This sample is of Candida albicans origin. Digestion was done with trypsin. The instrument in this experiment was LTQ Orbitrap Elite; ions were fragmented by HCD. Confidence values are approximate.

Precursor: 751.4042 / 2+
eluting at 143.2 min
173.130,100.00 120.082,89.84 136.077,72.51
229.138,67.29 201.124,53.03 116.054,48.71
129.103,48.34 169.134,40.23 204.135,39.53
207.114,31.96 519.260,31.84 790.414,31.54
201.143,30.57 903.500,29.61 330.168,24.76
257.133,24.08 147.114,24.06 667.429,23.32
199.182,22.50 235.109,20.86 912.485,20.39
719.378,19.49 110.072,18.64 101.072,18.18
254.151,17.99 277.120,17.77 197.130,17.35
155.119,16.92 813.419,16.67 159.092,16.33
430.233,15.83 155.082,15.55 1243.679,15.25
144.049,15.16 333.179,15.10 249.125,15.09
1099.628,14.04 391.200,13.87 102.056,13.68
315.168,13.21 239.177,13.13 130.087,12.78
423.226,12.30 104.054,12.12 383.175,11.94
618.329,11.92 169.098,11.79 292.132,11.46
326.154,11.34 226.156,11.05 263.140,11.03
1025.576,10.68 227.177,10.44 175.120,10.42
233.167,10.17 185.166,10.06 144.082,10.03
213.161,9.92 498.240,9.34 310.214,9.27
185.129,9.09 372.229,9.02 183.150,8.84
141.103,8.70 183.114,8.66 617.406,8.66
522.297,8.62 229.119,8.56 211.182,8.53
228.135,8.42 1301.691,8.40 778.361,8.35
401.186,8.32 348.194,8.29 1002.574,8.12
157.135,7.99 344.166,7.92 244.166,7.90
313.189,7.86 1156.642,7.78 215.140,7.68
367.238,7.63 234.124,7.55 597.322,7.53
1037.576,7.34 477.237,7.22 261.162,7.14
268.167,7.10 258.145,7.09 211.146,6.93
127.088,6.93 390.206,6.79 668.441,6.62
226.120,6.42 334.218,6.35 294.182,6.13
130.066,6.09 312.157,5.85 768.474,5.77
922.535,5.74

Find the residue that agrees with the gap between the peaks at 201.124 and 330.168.
Delta = 129.044; match: glutamate (E) (residue mass 129.043).

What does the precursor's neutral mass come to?
Taking the proton mass 1.00728 off the m/z and then multiplying by 2 gives 1500.794 Da.

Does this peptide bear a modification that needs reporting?
No modification to report.

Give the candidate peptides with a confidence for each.
1) TVEFIVYQVFEK (prob. 99%)

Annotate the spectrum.
mz,ion
147.11,y(1)
423.23,y(3)
522.30,y(4)
813.42,y(6)
912.49,y(7)
1025.58,y(8)
1301.69,y(10)
201.12,b(2)
330.17,b(3)
477.24,b(4)
129.10,y(1)-H2O
130.09,y(1)-NH3
258.15,y(2)-H2O
183.11,b(2)-H2O
312.16,b(3)-H2O
173.13,a(2)
390.21,internal EFI
391.20,internal VYQ
101.07,immonium Q
102.06,immonium E
120.08,immonium F
136.08,immonium Y

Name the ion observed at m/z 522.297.
The signal at m/z 522.297 is annotated y(4): the last 4 residues (VFEK), charge 1+.

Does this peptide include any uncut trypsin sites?
None.